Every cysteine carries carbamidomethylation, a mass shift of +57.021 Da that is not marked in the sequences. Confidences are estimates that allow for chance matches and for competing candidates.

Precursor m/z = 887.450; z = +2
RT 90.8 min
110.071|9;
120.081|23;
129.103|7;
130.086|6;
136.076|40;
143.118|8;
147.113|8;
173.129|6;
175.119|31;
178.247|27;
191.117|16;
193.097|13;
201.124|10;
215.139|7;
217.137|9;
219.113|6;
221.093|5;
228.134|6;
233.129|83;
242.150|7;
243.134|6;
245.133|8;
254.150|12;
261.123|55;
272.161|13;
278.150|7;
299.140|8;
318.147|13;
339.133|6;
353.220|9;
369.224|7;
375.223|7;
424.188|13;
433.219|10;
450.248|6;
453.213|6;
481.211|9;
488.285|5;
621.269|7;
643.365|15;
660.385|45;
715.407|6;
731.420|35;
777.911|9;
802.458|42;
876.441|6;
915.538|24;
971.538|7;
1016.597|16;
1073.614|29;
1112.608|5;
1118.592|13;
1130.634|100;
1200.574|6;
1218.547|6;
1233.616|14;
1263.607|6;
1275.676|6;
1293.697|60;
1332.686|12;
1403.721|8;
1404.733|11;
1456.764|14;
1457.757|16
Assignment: GYPYYGGTLAAPIFQR
Est. probability: 99%
PTMs: none
Molecular formula: C85H120N20O22
Share of listed intensity explained: 72%
Bond coverage: 12 of 15
Measured neutral mass: 1772.885 Da
Order not fixed by the main ion series: G1-Y2, P12-I13, F14-Q15
Ions assigned:
110.071|9 = ?;
120.081|23 = immonium F;
129.103|7 = ?;
130.086|6 = ?;
136.076|40 = immonium Y;
143.118|8 = ?;
147.113|8 = ?;
173.129|6 = ?;
175.119|31 = y1;
178.247|27 = ?;
191.117|16 = ?;
193.097|13 = a2;
201.124|10 = ?;
215.139|7 = internal TL;
217.137|9 = ?;
219.113|6 = ?;
221.093|5 = b2;
228.134|6 = ?;
233.129|83 = internal YP-CO;
242.150|7 = ?;
243.134|6 = ?;
245.133|8 = ?;
254.150|12 = internal GTL-H2O;
261.123|55 = internal YP;
272.161|13 = internal GTL;
278.150|7 = ?;
299.140|8 = ?;
318.147|13 = b3;
339.133|6 = ?;
353.220|9 = internal LAAP;
369.224|7 = ?;
375.223|7 = ?;
424.188|13 = internal YPY;
433.219|10 = y3-NH3;
450.248|6 = y3;
453.213|6 = a4;
481.211|9 = b4;
488.285|5 = ?;
621.269|7 = ?;
643.365|15 = y5-NH3;
660.385|45 = y5;
715.407|6 = ?;
731.420|35 = y6;
777.911|9 = ?;
802.458|42 = y7;
876.441|6 = ?;
915.538|24 = y8;
971.538|7 = ?;
1016.597|16 = y9;
1073.614|29 = y10;
1112.608|5 = ?;
1118.592|13 = ?;
1130.634|100 = y11;
1200.574|6 = ?;
1218.547|6 = ?;
1233.616|14 = ?;
1263.607|6 = ?;
1275.676|6 = y12-H2O;
1293.697|60 = y12;
1332.686|12 = ?;
1403.721|8 = ?;
1404.733|11 = ?;
1456.764|14 = y13;
1457.757|16 = y13 iso1

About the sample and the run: The biological material was derived from Moorella thermoacetica ATCC 39073. Conditions of this sample: strain: ATCC 39073. Proteolysis: trypsin. Spectra were recorded on Orbitrap Fusion Lumos using HCD fragmentation.